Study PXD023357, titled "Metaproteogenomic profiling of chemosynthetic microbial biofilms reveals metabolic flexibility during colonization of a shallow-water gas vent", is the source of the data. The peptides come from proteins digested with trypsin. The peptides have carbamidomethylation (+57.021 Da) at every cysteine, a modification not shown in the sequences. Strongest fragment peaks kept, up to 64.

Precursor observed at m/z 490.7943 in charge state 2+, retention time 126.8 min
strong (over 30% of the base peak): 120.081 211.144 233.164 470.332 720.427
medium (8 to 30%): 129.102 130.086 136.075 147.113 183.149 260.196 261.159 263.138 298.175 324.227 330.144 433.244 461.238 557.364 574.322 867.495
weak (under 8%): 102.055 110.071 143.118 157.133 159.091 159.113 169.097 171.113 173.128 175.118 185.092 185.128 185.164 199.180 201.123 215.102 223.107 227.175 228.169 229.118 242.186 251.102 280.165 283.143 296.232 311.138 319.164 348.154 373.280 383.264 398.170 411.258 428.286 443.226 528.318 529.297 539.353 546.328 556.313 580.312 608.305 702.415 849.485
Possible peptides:
- LFYSPLIK - very strong
Chemical formula: C50H77N9O11
Monoisotopic mass: 979.5743 Da
Matched intensity: 86%
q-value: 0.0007
Observed mass: 979.574 Da
Stretches of unproven order: none
Explained peaks:
120.08 → imm. F
233.16 → a2+
720.43 → y6+
470.33 → y4+
211.14 → PL internal
557.36 → y5+
867.50 → y7+
260.20 → y2+
136.08 → imm. Y
461.24 → YSPL internal
261.16 → b2+
298.18 → SPL internal
129.10 → y1-H2O+
183.15 → PL-CO internal
147.11 → y1+
324.23 → PLI internal
330.14 → YSP-H2O internal
130.09 → y1-NH3+
283.14 → FY-CO internal
411.26 → SPLI internal
702.42 → y6-H2O+
348.15 → YSP internal
373.28 → y3+
251.10 → YS internal
539.35 → y5-H2O+
199.18 → LI-CO internal
608.31 → b5+
280.17 → SPL-H2O internal
223.11 → YS-CO internal
227.18 → LI internal
242.19 → y2-H2O+
311.14 → FY internal
185.09 → SP internal
849.49 → y7-H2O+
580.31 → a5+
398.17 → FYS internal